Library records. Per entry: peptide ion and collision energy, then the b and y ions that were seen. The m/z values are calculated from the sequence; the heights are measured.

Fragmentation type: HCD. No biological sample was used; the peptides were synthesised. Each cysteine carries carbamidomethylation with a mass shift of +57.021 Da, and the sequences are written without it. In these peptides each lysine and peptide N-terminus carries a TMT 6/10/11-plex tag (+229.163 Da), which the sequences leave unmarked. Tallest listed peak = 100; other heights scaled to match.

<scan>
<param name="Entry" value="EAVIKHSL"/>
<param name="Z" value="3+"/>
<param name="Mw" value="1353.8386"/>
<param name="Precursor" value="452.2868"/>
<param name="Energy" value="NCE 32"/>
<productMz>110.071 132.102 219.134 356.193 359.213 430.250 500.334 529.318 568.863 642.402 713.451</productMz>
<i>25.0 2.0 7.0 6.0 2.0 7.0 100.0 16.0 13.0 3.0 3.0</i>
<ion>"H immonium" "y1+" "y2+" "y3+" "b1+" "b2+" "b5++" "b3+" "b6++" "b4+" "y4+"</ion>
</scan>

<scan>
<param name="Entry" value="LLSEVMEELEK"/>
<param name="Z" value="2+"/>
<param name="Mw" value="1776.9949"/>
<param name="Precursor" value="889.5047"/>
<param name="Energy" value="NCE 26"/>
<productMz>343.254 376.276 456.338 505.318 543.370 618.402 672.413 747.445 771.481 876.488 902.522 1007.528 1031.564 1106.596 1160.607 1235.639 1273.691 1322.671 1402.734 1435.755</productMz>
<i>88.0 100.0 73.0 39.0 26.0 54.0 62.0 43.0 69.0 36.0 38.0 58.0 38.0 38.0 45.0 20.0 22.0 53.0 44.0 47.0</i>
<ion>"b1+" "y1+" "b2+" "y2+" "b3+" "y3+" "b4+" "y4+" "b5+" "y5+" "b6+" "y6+" "b7+" "y7+" "b8+" "y8+" "b9+" "y9+" "b10+" "y10+"</ion>
</scan>

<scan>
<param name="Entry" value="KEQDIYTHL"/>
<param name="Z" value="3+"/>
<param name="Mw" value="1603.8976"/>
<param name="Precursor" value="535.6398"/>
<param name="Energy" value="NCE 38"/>
<productMz>132.102 269.161 294.218 358.739 370.208 422.768 480.282 533.272 536.824 618.355 646.356 668.879 959.556 1072.640</productMz>
<i>1.0 24.0 1.0 4.0 4.0 3.0 100.0 1.0 52.0 53.0 4.0 30.0 2.0 1.0</i>
<ion>"y1+" "y2+" "b1++" "b2++" "y3+" "b3++" "b4++" "y4+" "b5++" "b6++" "y5+" "b7++" "b4+" "b5+"</ion>
</scan>

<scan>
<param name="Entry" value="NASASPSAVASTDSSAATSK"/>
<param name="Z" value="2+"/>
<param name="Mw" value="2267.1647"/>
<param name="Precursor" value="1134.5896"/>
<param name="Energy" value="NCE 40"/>
<productMz>344.213 376.276 415.250 463.308 502.282 564.355 573.319 635.393 660.351 706.430 793.462 844.436 880.494 915.473 995.521 1014.542 1085.579 1096.568 1183.600 1254.637 1353.706 1388.686 1608.828 1853.929</productMz>
<i>78.0 61.0 62.0 56.0 100.0 57.0 100.0 40.0 99.0 21.0 12.0 35.0 47.0 46.0 21.0 35.0 20.0 12.0 28.0 36.0 12.0 16.0 16.0 9.0</i>
<ion>"b1+" "y1+" "b2+" "y2+" "b3+" "y3+" "b4+" "y4+" "b5+" "y5+" "y6+" "b7+" "y7+" "b8+" "y8+" "b9+" "b10+" "y9+" "y10+" "y11+" "y12+" "b13+" "y15+" "y18+"</ion>
</scan>

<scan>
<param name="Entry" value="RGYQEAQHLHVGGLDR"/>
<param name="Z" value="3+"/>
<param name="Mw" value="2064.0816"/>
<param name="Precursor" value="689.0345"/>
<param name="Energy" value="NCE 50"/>
<productMz>175.119 290.146 303.682 367.711 386.271 432.232 443.293 460.251 467.751 517.273 531.780 600.310 606.356 616.341 734.415 753.400 863.457 866.484 934.494 1003.543 1062.553</productMz>
<i>100.0 5.0 4.0 8.0 11.0 31.0 3.0 3.0 13.0 28.0 17.0 4.0 11.0 25.0 7.0 16.0 28.0 5.0 23.0 3.0 20.0</i>
<ion>"y1+" "y2+" "b3++" "b4++" "b1+" "b5++" "b2+" "y4+" "b6++" "y5+" "b7++" "b8++" "b3+" "y6+" "b4+" "y7+" "b5+" "y8+" "b6+" "y9+" "b7+"</ion>
</scan>

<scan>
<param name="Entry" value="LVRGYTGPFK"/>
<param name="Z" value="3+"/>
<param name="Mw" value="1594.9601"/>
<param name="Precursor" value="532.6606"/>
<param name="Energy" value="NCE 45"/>
<productMz>299.716 310.702 328.226 339.213 343.254 376.276 409.758 442.323 460.282 471.268 488.793 523.344 537.319 577.830 598.424 610.853 620.397 627.364 655.445 677.418 778.466 818.509 919.556 941.529 976.578 998.551 1220.699 1253.720</productMz>
<i>20.0 15.8 7.4 2.1 83.2 100.0 3.2 50.5 3.2 6.3 16.8 93.7 10.5 2.1 5.3 4.2 49.5 3.2 5.3 54.7 23.2 4.2 5.3 9.5 13.7 11.6 4.2 2.1</i>
<ion>"b3++" "y3++" "b4++" "y4++" "b1+" "y1+" "b5++" "b2+" "b6++" "y6++" "b7++" "y2+" "b8++" "y8++" "b3+" "b9++" "y3+" "y9++" "b4+" "y4+" "y5+" "b5+" "b6+" "y6+" "b7+" "y7+" "b9+" "y9+"</ion>
</scan>

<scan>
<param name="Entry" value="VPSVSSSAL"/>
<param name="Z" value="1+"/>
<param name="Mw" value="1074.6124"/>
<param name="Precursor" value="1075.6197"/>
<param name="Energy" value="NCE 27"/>
<productMz>329.239 426.291 464.235 513.323 563.304 612.392 699.424 747.388 786.456 873.488 944.525</productMz>
<i>100.0 3.0 3.0 10.0 2.0 30.0 15.0 86.0 12.0 16.0 22.0</i>
<ion>"b1+" "b2+" "y5+" "b3+" "y6+" "b4+" "b5+" "y8+" "b6+" "b7+" "b8+"</ion>
</scan>

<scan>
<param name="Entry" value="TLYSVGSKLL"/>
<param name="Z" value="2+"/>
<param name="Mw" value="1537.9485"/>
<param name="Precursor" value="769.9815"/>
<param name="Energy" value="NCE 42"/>
<productMz>331.218 444.302 602.444 607.365 647.892 689.476 694.397 704.434 746.497 793.466 845.566 850.487 932.598 937.519 1095.661 1208.745</productMz>
<i>100.0 72.0 16.0 54.0 19.0 17.0 55.0 6.0 41.0 18.0 17.0 17.0 26.0 11.0 16.0 9.0</i>
<ion>"b1+" "b2+" "y3+" "b3+" "b8++" "y4+" "b4+" "b9++" "y5+" "b5+" "y6+" "b6+" "y7+" "b7+" "y8+" "y9+"</ion>
</scan>

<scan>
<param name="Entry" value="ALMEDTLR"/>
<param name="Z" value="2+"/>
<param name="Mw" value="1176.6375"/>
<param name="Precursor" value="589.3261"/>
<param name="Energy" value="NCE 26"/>
<productMz>175.119 288.203 301.207 389.251 414.291 504.278 545.332 633.320 674.374 764.361 789.401 877.445 890.449 1003.533</productMz>
<i>35.0 4.0 15.0 92.0 10.0 16.0 10.0 3.0 19.0 8.0 100.0 14.0 26.0 21.0</i>
<ion>"y1+" "y2+" "b1+" "y3+" "b2+" "y4+" "b3+" "y5+" "b4+" "y6+" "b5+" "y7+" "b6+" "b7+"</ion>
</scan>